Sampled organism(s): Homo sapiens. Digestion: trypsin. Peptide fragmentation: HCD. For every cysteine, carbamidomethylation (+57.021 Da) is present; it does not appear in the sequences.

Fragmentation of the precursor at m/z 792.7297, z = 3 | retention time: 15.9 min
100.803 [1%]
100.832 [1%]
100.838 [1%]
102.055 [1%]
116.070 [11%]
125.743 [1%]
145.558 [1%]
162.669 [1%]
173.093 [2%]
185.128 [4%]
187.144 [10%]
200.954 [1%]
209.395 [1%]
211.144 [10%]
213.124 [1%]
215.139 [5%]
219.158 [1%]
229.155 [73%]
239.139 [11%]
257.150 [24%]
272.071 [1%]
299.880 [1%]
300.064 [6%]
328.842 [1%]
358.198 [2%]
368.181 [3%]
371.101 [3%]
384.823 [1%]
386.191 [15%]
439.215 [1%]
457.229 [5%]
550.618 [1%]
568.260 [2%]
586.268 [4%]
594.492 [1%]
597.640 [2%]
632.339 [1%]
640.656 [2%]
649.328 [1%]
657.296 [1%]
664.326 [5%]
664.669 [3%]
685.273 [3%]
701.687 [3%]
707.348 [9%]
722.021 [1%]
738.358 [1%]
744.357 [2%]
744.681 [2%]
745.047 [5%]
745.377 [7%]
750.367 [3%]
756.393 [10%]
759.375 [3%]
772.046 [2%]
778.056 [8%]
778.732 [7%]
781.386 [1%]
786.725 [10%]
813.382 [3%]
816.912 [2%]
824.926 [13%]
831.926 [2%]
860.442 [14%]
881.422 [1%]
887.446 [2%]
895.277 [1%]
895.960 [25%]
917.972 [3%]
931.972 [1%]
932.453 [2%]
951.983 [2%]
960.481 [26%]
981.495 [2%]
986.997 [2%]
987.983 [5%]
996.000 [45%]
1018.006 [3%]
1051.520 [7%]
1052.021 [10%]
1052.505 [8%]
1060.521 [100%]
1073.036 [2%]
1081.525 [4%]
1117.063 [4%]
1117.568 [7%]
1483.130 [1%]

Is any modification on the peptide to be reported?
Yes, specifically acetylation on the N-terminus.

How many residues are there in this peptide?
20 residues.

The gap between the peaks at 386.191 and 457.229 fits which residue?
The spacing of 71.038 matches alanine (A), whose residue mass is 71.037.

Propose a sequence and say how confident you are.
1. [+42.0106]-TIEAEAAHGTVTRHYREHQK (very strong, 99%)

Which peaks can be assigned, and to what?
1060.521 y18^2+, 229.155 a2, 996.000 y17^2+, 960.481 y16^2+, 895.960 y15^2+, 257.150 b2, 386.191 b3, 860.442 y6, 824.926 y13^2+, 116.070 a1, 239.139 b2-H2O, 756.393 y12^2+, 1052.021 b18^2+ iso1, 786.725 precursor-H2O^3+, 707.348 y18^3+, 745.377 y19^3+ iso1, 1117.568 y19^2+ iso1, 1051.520 b18^2+, 457.229 b4, 745.047 y19^3+, 1117.063 y19^2+, 586.268 b5, 368.181 b3-H2O, 750.367 b14-NH3^2+, 986.997 y17-H2O^2+, 887.446 y15-NH3^2+, 358.198 a3, 568.260 b5-H2O, 102.055 imm. E, 439.215 b4-H2O